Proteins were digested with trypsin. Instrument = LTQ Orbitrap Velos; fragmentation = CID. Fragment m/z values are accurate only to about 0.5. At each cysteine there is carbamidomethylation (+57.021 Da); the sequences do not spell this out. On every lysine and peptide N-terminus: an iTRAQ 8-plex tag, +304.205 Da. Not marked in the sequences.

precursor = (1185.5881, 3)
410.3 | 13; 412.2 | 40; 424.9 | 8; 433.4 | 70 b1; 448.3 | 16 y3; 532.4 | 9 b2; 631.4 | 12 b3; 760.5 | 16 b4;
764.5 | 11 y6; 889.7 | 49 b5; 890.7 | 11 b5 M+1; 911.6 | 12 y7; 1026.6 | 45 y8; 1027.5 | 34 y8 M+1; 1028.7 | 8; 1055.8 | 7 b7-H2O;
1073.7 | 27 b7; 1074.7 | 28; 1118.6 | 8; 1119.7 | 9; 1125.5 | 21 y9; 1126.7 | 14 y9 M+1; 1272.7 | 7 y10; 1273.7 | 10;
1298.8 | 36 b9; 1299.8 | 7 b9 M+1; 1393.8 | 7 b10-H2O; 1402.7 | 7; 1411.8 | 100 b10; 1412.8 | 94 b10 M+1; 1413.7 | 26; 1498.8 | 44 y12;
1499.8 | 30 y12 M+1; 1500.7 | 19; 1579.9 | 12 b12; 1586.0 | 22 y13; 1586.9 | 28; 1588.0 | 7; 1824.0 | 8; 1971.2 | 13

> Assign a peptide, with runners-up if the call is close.
* QVVEEPSPQLPADQFSPEFVDFTSQCLR: 0.99

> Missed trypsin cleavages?
No, none.

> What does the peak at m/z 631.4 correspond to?
At m/z 631.4: b3, corresponding to the first 3 residues (QVV), charge 1+.